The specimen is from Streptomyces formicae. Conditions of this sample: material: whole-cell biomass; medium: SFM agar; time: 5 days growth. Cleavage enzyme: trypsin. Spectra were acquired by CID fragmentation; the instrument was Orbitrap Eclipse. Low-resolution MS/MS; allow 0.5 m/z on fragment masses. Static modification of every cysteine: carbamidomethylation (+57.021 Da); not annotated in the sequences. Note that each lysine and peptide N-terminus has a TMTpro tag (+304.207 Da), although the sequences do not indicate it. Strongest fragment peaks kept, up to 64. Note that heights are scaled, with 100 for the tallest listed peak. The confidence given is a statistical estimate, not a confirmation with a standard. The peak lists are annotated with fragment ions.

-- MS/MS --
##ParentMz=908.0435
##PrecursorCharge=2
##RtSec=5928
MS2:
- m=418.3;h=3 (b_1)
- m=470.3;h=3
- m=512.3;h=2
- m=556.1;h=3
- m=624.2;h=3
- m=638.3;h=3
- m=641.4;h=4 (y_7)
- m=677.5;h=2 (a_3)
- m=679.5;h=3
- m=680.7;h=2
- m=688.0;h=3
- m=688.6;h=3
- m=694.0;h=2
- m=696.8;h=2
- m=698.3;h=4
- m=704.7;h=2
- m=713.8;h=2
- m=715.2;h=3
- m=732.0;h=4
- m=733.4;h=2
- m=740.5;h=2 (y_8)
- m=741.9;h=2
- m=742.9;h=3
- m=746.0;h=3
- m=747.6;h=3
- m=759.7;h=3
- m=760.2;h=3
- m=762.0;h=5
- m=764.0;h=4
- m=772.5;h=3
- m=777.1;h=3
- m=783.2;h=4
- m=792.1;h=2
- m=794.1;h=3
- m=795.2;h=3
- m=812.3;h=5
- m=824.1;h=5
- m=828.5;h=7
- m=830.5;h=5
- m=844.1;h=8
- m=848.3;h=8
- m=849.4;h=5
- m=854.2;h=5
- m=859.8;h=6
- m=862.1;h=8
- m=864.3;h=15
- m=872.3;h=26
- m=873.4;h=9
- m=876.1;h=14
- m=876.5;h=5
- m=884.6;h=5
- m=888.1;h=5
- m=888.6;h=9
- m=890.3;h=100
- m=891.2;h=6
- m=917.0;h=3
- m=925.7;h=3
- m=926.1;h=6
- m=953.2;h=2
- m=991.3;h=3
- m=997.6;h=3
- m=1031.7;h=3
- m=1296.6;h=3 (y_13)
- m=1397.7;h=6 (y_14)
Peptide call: LTWSVIAVGAALPGR
Confidence in the match: 90%
Modified residues: only the fixed ones | Calculated mass: 1814.0739 Da | Intensity explained: 5% | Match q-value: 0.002 | Protein match: Cytochrome P450 (KY5_6246, A0A291QIF7) | Protein positions: 143-157